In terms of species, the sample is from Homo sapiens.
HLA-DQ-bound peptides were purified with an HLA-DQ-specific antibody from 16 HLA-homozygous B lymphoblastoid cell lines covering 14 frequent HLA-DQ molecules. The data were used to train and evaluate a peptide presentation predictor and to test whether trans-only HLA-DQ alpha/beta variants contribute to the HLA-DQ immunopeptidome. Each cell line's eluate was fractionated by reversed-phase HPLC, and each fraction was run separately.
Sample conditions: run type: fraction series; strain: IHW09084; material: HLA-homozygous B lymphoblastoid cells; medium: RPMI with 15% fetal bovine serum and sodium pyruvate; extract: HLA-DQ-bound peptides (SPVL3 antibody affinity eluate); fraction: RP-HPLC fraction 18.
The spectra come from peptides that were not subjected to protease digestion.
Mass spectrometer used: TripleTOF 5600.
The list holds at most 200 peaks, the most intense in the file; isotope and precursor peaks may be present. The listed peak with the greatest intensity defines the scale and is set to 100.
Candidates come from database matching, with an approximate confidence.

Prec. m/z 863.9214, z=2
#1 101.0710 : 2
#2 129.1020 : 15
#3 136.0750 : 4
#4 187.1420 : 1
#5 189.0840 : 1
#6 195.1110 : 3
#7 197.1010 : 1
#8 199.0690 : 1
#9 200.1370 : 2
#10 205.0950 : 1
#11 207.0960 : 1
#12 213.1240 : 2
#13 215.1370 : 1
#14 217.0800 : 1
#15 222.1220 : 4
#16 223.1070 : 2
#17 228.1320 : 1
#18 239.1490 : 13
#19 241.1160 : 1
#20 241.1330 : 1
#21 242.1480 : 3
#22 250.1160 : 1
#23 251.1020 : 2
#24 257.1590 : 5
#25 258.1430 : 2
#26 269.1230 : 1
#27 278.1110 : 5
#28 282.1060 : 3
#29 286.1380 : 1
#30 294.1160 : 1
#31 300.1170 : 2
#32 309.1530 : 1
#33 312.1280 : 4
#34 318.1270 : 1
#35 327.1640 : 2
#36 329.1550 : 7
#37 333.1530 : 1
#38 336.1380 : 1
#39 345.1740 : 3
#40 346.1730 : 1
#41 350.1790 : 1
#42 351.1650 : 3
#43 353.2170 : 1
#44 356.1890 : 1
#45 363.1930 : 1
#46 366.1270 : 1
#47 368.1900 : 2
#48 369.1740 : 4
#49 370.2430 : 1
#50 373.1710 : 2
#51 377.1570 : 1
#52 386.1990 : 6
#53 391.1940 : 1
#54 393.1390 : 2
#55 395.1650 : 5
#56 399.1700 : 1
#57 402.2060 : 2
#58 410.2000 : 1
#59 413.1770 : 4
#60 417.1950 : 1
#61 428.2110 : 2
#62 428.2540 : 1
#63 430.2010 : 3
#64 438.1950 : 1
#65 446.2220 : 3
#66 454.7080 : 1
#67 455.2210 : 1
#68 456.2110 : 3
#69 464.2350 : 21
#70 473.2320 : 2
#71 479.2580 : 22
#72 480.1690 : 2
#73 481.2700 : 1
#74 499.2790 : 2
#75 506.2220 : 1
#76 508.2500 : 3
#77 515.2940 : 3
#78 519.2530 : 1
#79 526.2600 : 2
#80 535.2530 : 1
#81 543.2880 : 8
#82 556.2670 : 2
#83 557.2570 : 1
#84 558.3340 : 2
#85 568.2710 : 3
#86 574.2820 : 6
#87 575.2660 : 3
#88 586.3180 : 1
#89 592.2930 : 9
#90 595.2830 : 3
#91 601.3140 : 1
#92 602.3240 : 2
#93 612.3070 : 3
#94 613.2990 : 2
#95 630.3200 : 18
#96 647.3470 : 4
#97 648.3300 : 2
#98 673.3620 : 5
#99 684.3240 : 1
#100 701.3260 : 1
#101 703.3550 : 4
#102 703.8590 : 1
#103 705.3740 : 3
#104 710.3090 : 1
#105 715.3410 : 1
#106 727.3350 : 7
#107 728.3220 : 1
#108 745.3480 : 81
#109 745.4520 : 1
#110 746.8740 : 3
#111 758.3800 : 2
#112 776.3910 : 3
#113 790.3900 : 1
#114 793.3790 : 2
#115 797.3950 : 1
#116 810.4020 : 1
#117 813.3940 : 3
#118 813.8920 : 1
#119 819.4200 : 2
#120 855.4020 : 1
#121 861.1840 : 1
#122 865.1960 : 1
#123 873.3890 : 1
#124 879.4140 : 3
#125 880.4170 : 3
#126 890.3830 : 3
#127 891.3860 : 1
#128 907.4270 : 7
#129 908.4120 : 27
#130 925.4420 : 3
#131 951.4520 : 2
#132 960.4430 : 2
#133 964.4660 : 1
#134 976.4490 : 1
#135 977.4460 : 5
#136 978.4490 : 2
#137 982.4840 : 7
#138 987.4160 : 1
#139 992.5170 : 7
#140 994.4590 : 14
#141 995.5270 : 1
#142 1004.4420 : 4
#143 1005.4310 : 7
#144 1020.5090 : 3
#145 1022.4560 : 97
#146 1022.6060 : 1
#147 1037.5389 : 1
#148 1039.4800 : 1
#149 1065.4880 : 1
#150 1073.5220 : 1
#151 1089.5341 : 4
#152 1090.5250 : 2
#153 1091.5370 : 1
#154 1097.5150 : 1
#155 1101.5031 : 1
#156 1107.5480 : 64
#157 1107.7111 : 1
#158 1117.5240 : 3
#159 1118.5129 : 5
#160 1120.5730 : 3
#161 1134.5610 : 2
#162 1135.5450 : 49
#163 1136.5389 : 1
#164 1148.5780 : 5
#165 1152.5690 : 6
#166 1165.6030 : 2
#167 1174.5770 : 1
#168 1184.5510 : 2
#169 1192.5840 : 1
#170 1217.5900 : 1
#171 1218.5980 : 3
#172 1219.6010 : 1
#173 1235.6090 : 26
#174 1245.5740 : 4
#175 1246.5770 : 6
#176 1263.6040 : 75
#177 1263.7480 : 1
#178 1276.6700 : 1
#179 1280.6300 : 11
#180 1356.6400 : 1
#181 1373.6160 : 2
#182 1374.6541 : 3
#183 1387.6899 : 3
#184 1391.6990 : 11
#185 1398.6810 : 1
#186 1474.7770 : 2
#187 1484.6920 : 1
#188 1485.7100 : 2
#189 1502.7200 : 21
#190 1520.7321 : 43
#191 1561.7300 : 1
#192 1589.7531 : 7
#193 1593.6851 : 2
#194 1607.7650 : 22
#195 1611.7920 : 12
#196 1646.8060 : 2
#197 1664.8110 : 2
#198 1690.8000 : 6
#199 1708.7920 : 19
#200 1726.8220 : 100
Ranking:
- DGRTLSDYNIQKEST | 0.99
Molecular formula: C71H115N21O29
Calculated monoisotopic mass: 1725.8170 Da
Matched intensity: 71%
Backbone bonds with an ion: 13 of 14
Marked peaks: 1726.8220 = precursor+, 1022.4560 = b(9)+, 745.3480 = b(7)+, 1263.6040 = b(11)+, 1107.5480 = a(10)+, 1135.5450 = b(10)+, 1520.7321 = b(13)+, 908.4120 = b(8)+, 1607.7650 = b(14)+, 1502.7200 = b(13)-H2O+, 464.2350 = y(4)+, 630.3200 = b(6)+, 994.4590 = a(9)+, 1611.7920 = y(14)+, 1391.6990 = b(12)+, 592.2930 = y(5)+, 543.2880 = b(5)+, 1589.7531 = b(14)-H2O+, 1005.4310 = b(9)-NH3+, 727.3350 = b(7)-H2O+, 982.4840 = y(8)+, 329.1550 = b(3)+, 574.2820 = y(5)-H2O+, 1246.5770 = b(11)-NH3+, 278.1110 = internal-YN, 257.1590 = internal-QK, 1118.5129 = b(10)-NH3+, 1245.5740 = b(11)-H2O+, 136.0750 = imm(Y), 1004.4420 = b(9)-H2O+, 413.1770 = b(4)-NH3+, 312.1280 = b(3)-NH3+, 515.2940 = a(5)+, 430.2010 = b(4)+, 568.2710 = b(10)++, 575.2660 = y(5)-NH3+, 880.4170 = a(8)+, 612.3070 = b(6)-H2O+, 345.1740 = internal-KES, 242.1480 = internal-IQ, 1374.6541 = b(12)-NH3+, 705.3740 = y(6)+, 446.2220 = y(4)-H2O+, 1117.5240 = b(10)-H2O+, 473.2320 = internal-QKES, 819.4200 = y(7)+, 526.2600 = b(5)-NH3+, 402.2060 = a(4)+, 258.1430 = internal-KE, 101.0710 = imm(Q), 602.3240 = a(6)+, 327.1640 = internal-KES-H2O, 200.1370 = internal-NI-CO, 480.1690 = internal-SDYN, 393.1390 = internal-DYN, 613.2990 = b(6)-NH3+, 1184.5510 = y(10)+, 855.4020 = precursor-NH3++, 207.0960 = y(2)+, 228.1320 = internal-NI, 391.1940 = internal-YNI, 336.1380 = y(3)+, 217.0800 = internal-ES, 189.0840 = y(2)-H2O+, 454.7080 = b(8)++, 1097.5150 = y(9)+, 1398.6810 = y(12)+, 366.1270 = internal-SDY, 215.1370 = internal-TL, 417.1950 = internal-TLSD, 318.1270 = y(3)-H2O+, 964.4660 = y(8)-H2O+, 519.2530 = internal-YNIQ, 1136.5389 = b(10)+ 13C, 187.1420 = internal-TL-CO, 728.3220 = b(7)-NH3+, 370.2430 = internal-IQK, 797.3950 = y(14)-H2O++, 199.0690 = internal-ES-H2O, 506.2220 = internal-DYNI, 250.1160 = internal-YN-CO